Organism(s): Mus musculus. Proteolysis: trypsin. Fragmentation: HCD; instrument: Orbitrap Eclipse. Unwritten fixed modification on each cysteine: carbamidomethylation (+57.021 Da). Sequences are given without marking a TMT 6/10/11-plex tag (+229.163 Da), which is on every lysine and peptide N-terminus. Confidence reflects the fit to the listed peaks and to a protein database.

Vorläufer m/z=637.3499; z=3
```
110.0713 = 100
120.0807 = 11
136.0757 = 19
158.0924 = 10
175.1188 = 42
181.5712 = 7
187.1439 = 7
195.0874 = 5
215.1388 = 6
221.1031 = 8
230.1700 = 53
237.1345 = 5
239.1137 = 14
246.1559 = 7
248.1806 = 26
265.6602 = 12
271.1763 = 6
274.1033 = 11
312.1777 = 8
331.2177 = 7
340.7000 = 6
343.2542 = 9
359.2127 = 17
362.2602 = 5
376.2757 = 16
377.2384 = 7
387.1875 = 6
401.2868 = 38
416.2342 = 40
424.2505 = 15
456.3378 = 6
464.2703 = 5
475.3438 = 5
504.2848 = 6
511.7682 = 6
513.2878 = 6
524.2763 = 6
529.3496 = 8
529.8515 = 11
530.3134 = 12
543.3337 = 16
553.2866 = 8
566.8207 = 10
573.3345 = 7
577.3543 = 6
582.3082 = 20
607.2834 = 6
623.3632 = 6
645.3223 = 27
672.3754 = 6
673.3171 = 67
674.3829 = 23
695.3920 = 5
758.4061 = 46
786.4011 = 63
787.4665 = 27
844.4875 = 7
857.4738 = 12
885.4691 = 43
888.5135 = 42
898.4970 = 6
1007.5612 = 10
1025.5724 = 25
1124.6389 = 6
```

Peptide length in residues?
It contains 15 residues.

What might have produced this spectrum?
1) EGPCLVHTITGDLLR, probability 99%

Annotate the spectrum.
110.0713 imm. H, 158.0924 y1-NH3, 175.1188 y1, 187.1439 TI-CO internal, 215.1388 TI internal, 221.1031 HT-H2O internal, 230.1700 whole tag, 237.1345 VH internal, 239.1137 HT internal, 271.1763 y2-NH3, 274.1033 TGD internal, 331.2177 a1, 359.2127 b1, 387.1875 ITGD internal, 401.2868 y3, 416.2342 b2, 504.2848 y9-H2O 2+, 511.7682 b7 2+, 513.2878 b3, 553.2866 b8-H2O 2+, 573.3345 y5, 645.3223 a4, 673.3171 b4, 674.3829 y6, 758.4061 a5, 786.4011 b5, 787.4665 y7, 857.4738 a6, 885.4691 b6, 888.5135 y8, 1007.5612 y9-H2O, 1025.5724 y9, 1124.6389 y10

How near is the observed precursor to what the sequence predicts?
The calculated m/z comes out at 637.3504, for an error of -0.8 ppm.

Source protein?
Neurobeachin (Nbea, Q9EPN1), residues 2791 to 2805.

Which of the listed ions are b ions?
b1, b2, b3, b4, b5, b6 and b7.